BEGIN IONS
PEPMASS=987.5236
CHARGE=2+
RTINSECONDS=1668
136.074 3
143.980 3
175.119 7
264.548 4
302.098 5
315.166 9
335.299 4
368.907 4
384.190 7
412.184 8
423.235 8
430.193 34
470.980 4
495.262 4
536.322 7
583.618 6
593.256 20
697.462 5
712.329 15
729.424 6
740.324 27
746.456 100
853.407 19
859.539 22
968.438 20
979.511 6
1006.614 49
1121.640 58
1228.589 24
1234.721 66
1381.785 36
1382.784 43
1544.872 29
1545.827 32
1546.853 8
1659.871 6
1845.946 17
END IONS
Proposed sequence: KGEDYFLDFIPIIFTR
Confidence: 0.99
Alternative assignments: nothing close
Modifications: none; Measured neutral mass: 1973.033 Da; Residues the ladder does not order: G2-E3, P11-I12, F14-T15
Ions assigned:
m/z 136.074: imm Y
m/z 175.119: y1
m/z 302.098: int. GED
m/z 315.166: b3
m/z 412.184: b4-H2O
m/z 423.235: y3
m/z 430.193: b4
m/z 536.322: y4
m/z 593.256: b5
m/z 712.329: a6
m/z 729.424: y6-NH3
m/z 740.324: b6
m/z 746.456: y6
m/z 853.407: b7
m/z 859.539: y7
m/z 968.438: b8
m/z 1006.614: y8
m/z 1121.640: y9
m/z 1228.589: b10
m/z 1234.721: y10
m/z 1381.785: y11
m/z 1382.784: y11 iso1
m/z 1659.871: y13
m/z 1845.946: y15

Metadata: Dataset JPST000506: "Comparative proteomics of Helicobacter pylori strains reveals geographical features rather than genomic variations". Enzyme used for proteolysis: trypsin.